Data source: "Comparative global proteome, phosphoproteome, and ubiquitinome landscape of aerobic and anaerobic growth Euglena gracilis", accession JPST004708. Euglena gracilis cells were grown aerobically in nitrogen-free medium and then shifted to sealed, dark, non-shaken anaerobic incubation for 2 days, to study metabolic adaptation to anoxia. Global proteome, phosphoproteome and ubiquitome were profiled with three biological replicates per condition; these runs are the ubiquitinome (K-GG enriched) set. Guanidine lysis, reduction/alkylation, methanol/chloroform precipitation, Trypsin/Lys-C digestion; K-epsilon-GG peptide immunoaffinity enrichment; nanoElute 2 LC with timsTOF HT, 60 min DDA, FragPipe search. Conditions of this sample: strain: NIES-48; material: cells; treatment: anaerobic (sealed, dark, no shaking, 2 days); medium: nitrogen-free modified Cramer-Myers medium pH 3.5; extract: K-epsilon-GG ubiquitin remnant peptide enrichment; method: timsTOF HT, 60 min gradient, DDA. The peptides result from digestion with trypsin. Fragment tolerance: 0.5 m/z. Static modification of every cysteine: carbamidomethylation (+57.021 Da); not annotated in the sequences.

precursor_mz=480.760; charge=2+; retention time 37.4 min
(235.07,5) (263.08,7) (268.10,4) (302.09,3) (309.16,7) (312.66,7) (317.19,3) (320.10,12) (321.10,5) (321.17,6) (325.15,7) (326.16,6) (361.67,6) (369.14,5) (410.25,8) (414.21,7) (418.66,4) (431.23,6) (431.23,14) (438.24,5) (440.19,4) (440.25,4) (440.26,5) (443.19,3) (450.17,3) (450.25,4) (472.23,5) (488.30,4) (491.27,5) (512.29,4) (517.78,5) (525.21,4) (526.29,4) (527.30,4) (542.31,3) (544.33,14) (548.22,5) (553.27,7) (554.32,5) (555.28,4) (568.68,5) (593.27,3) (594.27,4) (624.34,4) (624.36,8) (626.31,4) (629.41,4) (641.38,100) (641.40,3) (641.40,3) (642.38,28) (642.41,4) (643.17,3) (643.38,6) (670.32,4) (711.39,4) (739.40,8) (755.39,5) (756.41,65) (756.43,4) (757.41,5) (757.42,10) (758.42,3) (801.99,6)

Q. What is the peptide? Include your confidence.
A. GFDPLNLGK - high

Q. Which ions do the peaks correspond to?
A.
ion	m/z
y3	317.19
y4	431.23
y5	544.33
y6	641.38
y7	756.41
b3	320.10
y4-NH3	414.21
y6-NH3	624.36
b3-H2O	302.09
b5-H2O	512.29
b6-H2O	626.31
b7-H2O or y7-NH3	739.40

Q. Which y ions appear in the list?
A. y3, y4, y5, y6 and y7.

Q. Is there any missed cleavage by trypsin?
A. No missed sites.